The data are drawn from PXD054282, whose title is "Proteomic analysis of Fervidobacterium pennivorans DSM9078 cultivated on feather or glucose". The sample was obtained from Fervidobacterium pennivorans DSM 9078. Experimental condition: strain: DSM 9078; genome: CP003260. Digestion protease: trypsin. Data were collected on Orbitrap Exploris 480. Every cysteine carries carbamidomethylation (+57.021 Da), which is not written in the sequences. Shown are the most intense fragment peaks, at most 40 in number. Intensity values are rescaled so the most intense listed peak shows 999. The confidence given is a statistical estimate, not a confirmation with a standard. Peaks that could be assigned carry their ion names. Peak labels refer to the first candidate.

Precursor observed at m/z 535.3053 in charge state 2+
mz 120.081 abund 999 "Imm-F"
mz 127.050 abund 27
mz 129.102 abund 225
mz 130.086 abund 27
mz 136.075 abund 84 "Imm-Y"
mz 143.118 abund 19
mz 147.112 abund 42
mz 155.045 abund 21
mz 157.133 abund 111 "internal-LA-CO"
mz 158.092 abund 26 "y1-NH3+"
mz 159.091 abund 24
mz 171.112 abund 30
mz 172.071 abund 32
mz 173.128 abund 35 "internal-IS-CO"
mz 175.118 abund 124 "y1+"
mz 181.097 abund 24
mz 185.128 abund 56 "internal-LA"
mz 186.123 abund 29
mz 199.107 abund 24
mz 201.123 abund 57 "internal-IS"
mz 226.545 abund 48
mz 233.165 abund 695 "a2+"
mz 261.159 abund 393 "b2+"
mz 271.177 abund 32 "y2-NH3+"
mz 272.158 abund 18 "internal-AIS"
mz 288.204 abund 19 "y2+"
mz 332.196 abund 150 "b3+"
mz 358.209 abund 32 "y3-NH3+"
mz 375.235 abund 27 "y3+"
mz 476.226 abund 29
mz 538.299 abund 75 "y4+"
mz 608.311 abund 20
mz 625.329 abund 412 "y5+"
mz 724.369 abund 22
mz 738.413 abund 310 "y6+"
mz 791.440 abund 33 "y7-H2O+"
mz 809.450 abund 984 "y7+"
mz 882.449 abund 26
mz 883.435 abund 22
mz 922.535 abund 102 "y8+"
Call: FLAISYSIR
Probability: 0.50
Alternatives: FLALSYSIR 0.50
These differ only by I and L, which have the same mass.